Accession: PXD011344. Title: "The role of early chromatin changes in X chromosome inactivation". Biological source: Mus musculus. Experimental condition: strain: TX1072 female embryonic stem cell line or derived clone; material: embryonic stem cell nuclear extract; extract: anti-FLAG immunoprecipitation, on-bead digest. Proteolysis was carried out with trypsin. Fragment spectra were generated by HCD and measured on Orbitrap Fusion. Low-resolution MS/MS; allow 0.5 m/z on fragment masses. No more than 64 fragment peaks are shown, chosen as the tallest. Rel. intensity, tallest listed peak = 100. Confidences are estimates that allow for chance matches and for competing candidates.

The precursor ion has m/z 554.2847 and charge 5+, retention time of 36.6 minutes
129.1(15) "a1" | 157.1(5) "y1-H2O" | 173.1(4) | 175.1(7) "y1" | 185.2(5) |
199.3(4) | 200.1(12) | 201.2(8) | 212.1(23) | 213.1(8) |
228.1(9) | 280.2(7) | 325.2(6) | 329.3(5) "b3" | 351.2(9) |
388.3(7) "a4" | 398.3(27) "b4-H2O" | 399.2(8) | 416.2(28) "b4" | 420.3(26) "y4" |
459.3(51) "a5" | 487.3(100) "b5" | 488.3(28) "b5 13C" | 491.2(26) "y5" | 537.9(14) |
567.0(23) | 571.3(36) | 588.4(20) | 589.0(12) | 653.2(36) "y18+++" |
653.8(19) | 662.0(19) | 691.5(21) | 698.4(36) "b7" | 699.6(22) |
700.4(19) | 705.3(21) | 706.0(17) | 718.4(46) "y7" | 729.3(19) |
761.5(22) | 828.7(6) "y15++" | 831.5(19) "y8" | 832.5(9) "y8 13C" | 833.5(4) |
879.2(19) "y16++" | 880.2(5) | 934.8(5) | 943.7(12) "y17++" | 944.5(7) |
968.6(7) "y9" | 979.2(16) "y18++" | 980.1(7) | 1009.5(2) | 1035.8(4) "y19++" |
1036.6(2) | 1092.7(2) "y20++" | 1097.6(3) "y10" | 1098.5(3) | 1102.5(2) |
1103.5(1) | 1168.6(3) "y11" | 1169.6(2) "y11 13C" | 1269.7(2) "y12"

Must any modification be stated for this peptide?
No modifications to list.

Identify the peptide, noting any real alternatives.
RTASAPNLAETEKETAEHLNLAGTSR
How sure: very high, 99%

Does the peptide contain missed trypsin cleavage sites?
It contains 2, located after R1 and K13.

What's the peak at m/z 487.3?
Peak at m/z 487.3, assigned b5: the first 5 residues (RTASA), charge 1+.

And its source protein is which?
Liprin-beta-1 (Ppfibp1, Q8C8U0), residues 497 to 522.